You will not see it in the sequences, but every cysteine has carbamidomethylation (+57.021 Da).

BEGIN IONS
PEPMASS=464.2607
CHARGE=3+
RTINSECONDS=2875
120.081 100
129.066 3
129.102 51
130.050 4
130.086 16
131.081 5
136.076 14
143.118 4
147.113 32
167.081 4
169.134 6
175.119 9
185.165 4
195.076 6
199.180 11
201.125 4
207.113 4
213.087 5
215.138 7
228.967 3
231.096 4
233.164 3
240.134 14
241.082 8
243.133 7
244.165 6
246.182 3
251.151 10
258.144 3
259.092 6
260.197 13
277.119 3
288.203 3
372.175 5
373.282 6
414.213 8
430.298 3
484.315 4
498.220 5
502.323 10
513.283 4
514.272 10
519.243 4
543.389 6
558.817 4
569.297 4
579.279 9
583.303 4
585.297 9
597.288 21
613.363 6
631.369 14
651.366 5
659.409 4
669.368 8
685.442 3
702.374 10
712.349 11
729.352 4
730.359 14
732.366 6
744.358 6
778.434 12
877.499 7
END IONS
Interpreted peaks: y1+ +K at 147.113, y2+ +L at 260.197, y3+ +L at 373.282, y6+ +AQS at 659.409, y11++ at 631.369, b5+ at 585.297, b6+ +F at 732.366, y1-H2O+ at 129.102, y1-NH3+ at 130.086, immonium F at 120.081
Putative peptide: ERVEAFAQSLLK (prob. 0.98)
Modifications: none; Chemical formula: C62H103N17O19; Matched intensity: 42%; Measured neutral mass: 1389.760 Da; Order taken from the database: R2-A5, A7-S9

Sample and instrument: Sample details: organism: Metallosphaera javensis and Candidatus Micrarchaeota ARM-1; material: whole cells; treatment: co-culture with symbiont ARM-1. Cleavage enzyme: trypsin. MS2 spectra: HCD, acquired on Orbitrap Exploris 480.